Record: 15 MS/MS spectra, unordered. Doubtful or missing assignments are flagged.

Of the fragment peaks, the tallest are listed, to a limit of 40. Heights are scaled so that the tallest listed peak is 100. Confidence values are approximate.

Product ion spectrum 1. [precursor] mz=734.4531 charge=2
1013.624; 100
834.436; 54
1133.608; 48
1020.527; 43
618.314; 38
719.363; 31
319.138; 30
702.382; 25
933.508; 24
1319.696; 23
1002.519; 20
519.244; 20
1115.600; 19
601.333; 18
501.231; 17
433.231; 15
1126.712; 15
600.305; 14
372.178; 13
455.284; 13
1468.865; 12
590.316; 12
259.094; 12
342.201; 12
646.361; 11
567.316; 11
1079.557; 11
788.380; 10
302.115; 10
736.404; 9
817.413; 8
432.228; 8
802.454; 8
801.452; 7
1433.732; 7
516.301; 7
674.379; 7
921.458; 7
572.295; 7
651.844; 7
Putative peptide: DILLPVITK(hib)ELK - 0.20; else DILLPVITKELK(hib) - 0.10
Peak labels (first sequence): 1013.624 -> y(8) | 1126.712 -> y(9) | 455.284 -> b(4) | 342.201 -> b(3)

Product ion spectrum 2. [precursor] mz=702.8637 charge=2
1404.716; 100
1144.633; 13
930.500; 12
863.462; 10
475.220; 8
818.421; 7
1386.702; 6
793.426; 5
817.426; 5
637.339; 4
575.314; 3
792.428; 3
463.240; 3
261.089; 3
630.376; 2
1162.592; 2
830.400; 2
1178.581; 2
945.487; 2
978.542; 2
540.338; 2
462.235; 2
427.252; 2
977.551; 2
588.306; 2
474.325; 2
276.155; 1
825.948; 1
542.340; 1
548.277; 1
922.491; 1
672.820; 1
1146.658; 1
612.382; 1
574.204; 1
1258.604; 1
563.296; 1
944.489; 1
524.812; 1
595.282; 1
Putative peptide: MEK(hib)LNQLWEK - 0.90
Theoretical neutral mass: 1403.7119 Da | Precursor error: +0.7 ppm | Matched intensity: 71% | Backbone bonds with an ion: 8 of 9 | Protein match: Alpha-2-macroglobulin receptor-associated protein (Lrpap1, P55302)
Peak labels: 1404.716 -> precursor | 1144.633 -> y(8) | 930.500 -> y(7) | 475.220 -> b(3) | 817.426 -> y(6) | 637.339 -> y(9)++ | 575.314 -> y(4) | 463.240 -> b(7)-H2O++ | 261.089 -> b(2) | 830.400 -> b(6) | 462.235 -> y(3) | 588.306 -> b(4) | 276.155 -> y(2) | 1258.604 -> b(9)

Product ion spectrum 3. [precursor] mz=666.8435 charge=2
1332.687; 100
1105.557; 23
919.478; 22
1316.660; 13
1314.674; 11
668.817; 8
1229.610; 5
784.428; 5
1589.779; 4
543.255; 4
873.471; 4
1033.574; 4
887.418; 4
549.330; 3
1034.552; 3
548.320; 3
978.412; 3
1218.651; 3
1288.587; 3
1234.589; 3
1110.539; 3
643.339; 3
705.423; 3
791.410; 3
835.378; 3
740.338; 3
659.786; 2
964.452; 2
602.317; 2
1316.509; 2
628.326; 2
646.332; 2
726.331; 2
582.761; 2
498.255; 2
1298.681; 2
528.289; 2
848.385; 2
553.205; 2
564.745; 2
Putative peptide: NLWEKQSVDK(hib) - 0.25; else NLWEK(hib)QSVDK - 0.10
Peak labels (first sequence): 1332.687 -> precursor | 1105.557 -> y(8) | 919.478 -> y(7) | 543.255 -> b(4) | 1218.651 -> y(9)

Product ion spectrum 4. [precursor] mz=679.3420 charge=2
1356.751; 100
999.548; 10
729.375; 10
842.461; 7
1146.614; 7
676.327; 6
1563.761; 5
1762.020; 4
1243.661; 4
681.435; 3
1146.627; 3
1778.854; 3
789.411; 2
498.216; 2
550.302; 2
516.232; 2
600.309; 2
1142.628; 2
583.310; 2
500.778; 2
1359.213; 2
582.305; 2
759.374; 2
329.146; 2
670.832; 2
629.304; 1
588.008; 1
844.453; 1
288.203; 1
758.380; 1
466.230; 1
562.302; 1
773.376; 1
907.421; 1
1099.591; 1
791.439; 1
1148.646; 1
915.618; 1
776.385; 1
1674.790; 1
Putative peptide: EEAK(cm)LFMYLR - 0.75
Peak labels: 729.375 -> y(5) | 842.461 -> y(6) | 498.216 -> b(4)-H2O | 550.302 -> y(8)++ | 516.232 -> b(4) | 582.305 -> y(4) | 670.832 -> precursor-NH3++ | 629.304 -> b(5) | 288.203 -> y(2) | 758.380 -> b(6)-H2O | 907.421 -> b(7) | 1099.591 -> y(8) | 776.385 -> b(6)

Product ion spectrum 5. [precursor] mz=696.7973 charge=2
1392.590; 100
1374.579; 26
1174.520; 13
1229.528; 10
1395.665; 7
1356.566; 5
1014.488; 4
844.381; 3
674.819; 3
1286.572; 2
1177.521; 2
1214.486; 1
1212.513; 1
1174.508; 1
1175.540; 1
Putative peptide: W(diox)C(cam)AVSEHENTK - 0.40
Peak labels: 1392.590 -> precursor | 1174.520 -> y(10) | 1014.488 -> y(9) | 844.381 -> y(7)

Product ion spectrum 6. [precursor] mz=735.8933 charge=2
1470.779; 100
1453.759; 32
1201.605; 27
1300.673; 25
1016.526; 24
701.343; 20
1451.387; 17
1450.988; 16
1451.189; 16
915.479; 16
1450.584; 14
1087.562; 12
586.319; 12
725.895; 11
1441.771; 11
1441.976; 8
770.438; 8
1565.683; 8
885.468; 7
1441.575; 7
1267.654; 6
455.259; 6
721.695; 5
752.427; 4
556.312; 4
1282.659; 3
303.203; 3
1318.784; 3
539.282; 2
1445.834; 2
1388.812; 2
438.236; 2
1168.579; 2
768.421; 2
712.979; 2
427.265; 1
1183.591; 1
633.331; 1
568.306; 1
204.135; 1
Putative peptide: GIVNATK(hib)DPDAVGK - 0.90
Theoretical neutral mass: 1469.7726 Da | Precursor error: -0.4 ppm | Matched intensity: 65% | Backbone bonds with an ion: 9 of 13 | Protein match: NADH dehydrogenase [ubiquinone] 1 alpha subcomplex subunit 9, mitochondrial (Ndufa9, Q9DC69)
Peak labels: 1470.779 -> precursor | 1201.605 -> y(11) | 1300.673 -> y(12) | 1016.526 -> y(9) | 701.343 -> y(7) | 915.479 -> y(8) | 1087.562 -> y(10) | 586.319 -> y(6) | 770.438 -> b(7) | 885.468 -> b(8) | 1267.654 -> b(12) | 455.259 -> b(5) | 752.427 -> b(7)-H2O | 556.312 -> b(6) | 1282.659 -> y(12)-H2O | 303.203 -> y(3) | 539.282 -> b(6)-NH3 | 438.236 -> b(5)-NH3 | 1168.579 -> b(11) | 427.265 -> a(5) | 1183.591 -> y(11)-H2O | 568.306 -> y(6)-H2O | 204.135 -> y(2)

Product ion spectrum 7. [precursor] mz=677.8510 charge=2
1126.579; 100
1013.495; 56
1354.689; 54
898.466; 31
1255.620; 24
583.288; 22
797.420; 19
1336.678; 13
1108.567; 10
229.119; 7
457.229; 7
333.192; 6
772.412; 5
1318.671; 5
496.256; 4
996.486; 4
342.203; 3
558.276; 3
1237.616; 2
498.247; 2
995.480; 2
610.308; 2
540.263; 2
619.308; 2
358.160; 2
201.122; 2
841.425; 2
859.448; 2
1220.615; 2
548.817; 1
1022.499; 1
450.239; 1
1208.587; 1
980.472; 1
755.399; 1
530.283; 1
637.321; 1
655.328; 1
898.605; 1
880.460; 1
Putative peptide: VELDTK(hib)SYWK - 0.90
Theoretical neutral mass: 1353.6816 Da | Precursor error: +4.3 ppm | Matched intensity: 91% | Backbone bonds with an ion: 9 of 9
Peak labels: 1126.579 -> y(8) | 1013.495 -> y(7) | 1354.689 -> precursor | 898.466 -> y(6) | 1255.620 -> y(9) | 583.288 -> y(4) | 797.420 -> y(5) | 1108.567 -> y(8)-H2O | 229.119 -> b(2) | 457.229 -> b(4) | 333.192 -> y(2) | 772.412 -> b(6) | 496.256 -> y(3) | 342.203 -> b(3) | 558.276 -> b(5) | 1237.616 -> y(9)-H2O | 498.247 -> y(7)-H2O++ | 995.480 -> y(7)-H2O | 540.263 -> b(5)-H2O | 619.308 -> y(9)-H2O++ | 358.160 -> internal-ELD | 201.122 -> a(2) | 841.425 -> b(7)-H2O | 859.448 -> b(7) | 1022.499 -> b(8) | 1208.587 -> b(9) | 530.283 -> a(5) | 880.460 -> y(6)-H2O

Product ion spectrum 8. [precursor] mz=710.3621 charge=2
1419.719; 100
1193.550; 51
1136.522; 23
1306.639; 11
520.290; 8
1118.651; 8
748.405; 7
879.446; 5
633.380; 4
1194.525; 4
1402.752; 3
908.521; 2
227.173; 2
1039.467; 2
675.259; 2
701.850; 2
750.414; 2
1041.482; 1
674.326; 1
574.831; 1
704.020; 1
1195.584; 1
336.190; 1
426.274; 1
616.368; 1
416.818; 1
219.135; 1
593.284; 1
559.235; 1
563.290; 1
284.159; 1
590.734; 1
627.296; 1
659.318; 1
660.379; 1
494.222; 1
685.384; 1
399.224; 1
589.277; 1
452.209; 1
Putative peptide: LLGPC(cam)MDIMK(hib)R - 0.90
Theoretical neutral mass: 1418.7084 Da | Precursor error: +0.9 ppm | Matched intensity: 81% | Backbone bonds with an ion: 8 of 10 | Protein match: cAMP-dependent protein kinase type II-alpha regulatory subunit (Prkar2a, P12367)
Peak labels: 1419.719 -> precursor | 1193.550 -> y(9) | 1136.522 -> y(8) | 1306.639 -> y(10) | 520.290 -> y(3) | 748.405 -> y(5) | 879.446 -> y(6) | 633.380 -> y(4) | 227.173 -> b(2) | 1039.467 -> y(7) | 701.850 -> precursor-NH3++

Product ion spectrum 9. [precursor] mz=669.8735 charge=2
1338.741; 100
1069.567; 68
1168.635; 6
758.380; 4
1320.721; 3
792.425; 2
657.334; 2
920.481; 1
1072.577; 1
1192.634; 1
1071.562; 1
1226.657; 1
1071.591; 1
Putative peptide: LGVPK(hib)THLEMK - 0.85
Theoretical neutral mass: 1337.7377 Da | Precursor error: -3.9 ppm | Matched intensity: 95% | Backbone bonds with an ion: 5 of 10 | Protein match: Allograft inflammatory factor 1-like (Aif1l, Q9EQX4)
Peak labels: 1338.741 -> precursor | 1069.567 -> y(8) | 1168.635 -> y(9) | 758.380 -> y(6) | 792.425 -> internal-PK(hib)THLE | 657.334 -> y(5) | 1192.634 -> b(10)

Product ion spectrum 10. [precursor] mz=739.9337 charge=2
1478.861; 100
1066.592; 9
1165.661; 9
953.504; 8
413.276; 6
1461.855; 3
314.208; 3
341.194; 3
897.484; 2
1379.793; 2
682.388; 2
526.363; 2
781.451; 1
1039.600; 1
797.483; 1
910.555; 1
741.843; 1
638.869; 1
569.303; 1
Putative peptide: VK(hib)VLGDVIEVHGK - 0.90
Theoretical neutral mass: 1477.8504 Da | Precursor error: +1.6 ppm | Matched intensity: 95% | Backbone bonds with an ion: 9 of 12 | Protein match: Alpha-crystallin B chain (Cryab, P23927)
Peak labels: 1478.861 -> precursor | 1066.592 -> y(10) | 1165.661 -> y(11) | 953.504 -> y(9) | 413.276 -> b(3) | 314.208 -> b(2) | 341.194 -> y(3) | 1379.793 -> y(12) | 682.388 -> y(6) | 526.363 -> b(4) | 781.451 -> y(7) | 1039.600 -> b(9) | 797.483 -> b(7) | 910.555 -> b(8) | 569.303 -> y(5)

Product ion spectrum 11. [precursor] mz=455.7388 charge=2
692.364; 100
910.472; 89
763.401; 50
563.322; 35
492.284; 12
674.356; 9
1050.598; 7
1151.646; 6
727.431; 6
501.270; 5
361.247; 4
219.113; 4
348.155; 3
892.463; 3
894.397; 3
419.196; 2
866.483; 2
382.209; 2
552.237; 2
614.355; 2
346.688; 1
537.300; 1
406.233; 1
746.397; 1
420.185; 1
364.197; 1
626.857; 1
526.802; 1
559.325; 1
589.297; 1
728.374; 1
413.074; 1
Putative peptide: FAEAMK(hib)K - 0.75; else FAEAMKK(hib) - 0.15
Protein match: Succinate-semialdehyde dehydrogenase, mitochondrial (Aldh5a1, Q8BWF0)
Peak labels (first sequence): 692.364 -> y(5) | 910.472 -> precursor | 763.401 -> y(6) | 563.322 -> y(4) | 492.284 -> y(3) | 674.356 -> y(5)-H2O | 361.247 -> y(2) | 219.113 -> b(2) | 348.155 -> b(3) | 419.196 -> b(4) | 382.209 -> y(6)++ | 346.688 -> y(5)++

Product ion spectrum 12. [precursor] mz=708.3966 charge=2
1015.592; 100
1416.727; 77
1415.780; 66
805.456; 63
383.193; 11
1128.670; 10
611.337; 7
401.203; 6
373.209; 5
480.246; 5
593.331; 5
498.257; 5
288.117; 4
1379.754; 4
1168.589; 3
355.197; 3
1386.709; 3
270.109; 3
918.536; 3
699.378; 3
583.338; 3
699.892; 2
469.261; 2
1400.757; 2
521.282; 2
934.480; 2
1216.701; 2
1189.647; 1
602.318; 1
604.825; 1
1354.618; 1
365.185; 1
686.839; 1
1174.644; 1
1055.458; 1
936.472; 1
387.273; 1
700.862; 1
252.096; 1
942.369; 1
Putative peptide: EASLPLPGYK(hib)VR - 0.40
Peak labels: 1015.592 -> y(8) | 1415.780 -> precursor | 805.456 -> y(6) | 383.193 -> b(4)-H2O | 1128.670 -> y(9) | 611.337 -> b(6) | 401.203 -> b(4) | 373.209 -> a(4) | 480.246 -> b(5)-H2O | 593.331 -> b(6)-H2O | 498.257 -> b(5) | 288.117 -> b(3) | 270.109 -> b(3)-H2O | 918.536 -> y(7) | 699.892 -> precursor-NH3++

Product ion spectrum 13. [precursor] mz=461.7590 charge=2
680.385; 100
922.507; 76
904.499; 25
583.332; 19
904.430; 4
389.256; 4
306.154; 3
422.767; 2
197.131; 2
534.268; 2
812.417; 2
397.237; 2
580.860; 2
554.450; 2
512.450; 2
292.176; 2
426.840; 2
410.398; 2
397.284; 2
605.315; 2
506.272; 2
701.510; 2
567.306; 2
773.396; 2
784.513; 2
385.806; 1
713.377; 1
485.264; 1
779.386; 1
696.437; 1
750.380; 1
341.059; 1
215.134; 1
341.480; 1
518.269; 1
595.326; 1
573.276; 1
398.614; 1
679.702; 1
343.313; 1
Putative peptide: ELPGHK(hib)R - 0.85
Theoretical neutral mass: 921.5032 Da | Precursor error: +0.3 ppm | Matched intensity: 72% | Backbone bonds with an ion: 4 of 6 | Protein match: Interferon gamma inducible protein 47 (Ifi47, Q99M59)
Peak labels: 680.385 -> y(5) | 922.507 -> precursor | 583.332 -> y(4) | 389.256 -> y(2) | 534.268 -> b(5) | 397.237 -> y(6)++ | 506.272 -> a(5)

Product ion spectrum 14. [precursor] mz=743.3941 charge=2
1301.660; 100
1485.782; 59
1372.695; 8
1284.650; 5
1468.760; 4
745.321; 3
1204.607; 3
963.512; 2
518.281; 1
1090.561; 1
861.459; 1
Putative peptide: LAPNQTK(hib)ELEEK - 0.90
Theoretical neutral mass: 1484.7722 Da | Precursor error: +0.9 ppm | Matched intensity: 92% | Backbone bonds with an ion: 6 of 11 | Protein match: Protein 4.1 (Epb41, P48193)
Peak labels: 1301.660 -> y(10) | 1485.782 -> precursor | 1372.695 -> y(11) | 1204.607 -> y(9) | 518.281 -> y(4) | 1090.561 -> y(8) | 861.459 -> y(6)

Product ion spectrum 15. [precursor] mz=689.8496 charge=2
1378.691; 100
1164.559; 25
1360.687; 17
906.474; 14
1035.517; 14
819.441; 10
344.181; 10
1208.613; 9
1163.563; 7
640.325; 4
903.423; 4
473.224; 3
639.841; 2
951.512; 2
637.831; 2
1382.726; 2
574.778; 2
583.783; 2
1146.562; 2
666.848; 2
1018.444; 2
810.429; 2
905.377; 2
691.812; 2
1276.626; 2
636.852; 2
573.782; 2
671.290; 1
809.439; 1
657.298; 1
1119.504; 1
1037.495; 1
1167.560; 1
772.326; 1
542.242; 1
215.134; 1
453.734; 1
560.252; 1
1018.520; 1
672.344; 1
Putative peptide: TLEESK(hib)ETDIK - 0.90
Theoretical neutral mass: 1377.6875 Da | Precursor error: -2.1 ppm | Matched intensity: 72% | Backbone bonds with an ion: 6 of 10 | Protein match: E3 ubiquitin-protein ligase HUWE1 (Huwe1, Q7TMY8)
Peak labels: 1378.691 -> precursor | 1164.559 -> y(9) | 906.474 -> y(7) | 1035.517 -> y(8) | 819.441 -> y(6) | 344.181 -> b(3) | 903.423 -> b(7) | 473.224 -> b(4) | 1146.562 -> y(9)-H2O | 573.782 -> y(9)-H2O++ | 1119.504 -> b(9) | 542.242 -> b(5)-H2O | 453.734 -> y(7)++ | 560.252 -> b(5)

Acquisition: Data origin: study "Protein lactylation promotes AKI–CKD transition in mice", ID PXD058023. Source organism: Mus musculus. Proteins were subjected to digestion with trypsin. Acquisition was done on timsTOF Pro. Where isotope peaks gave a fragment's charge, it was converted to its singly charged m/z.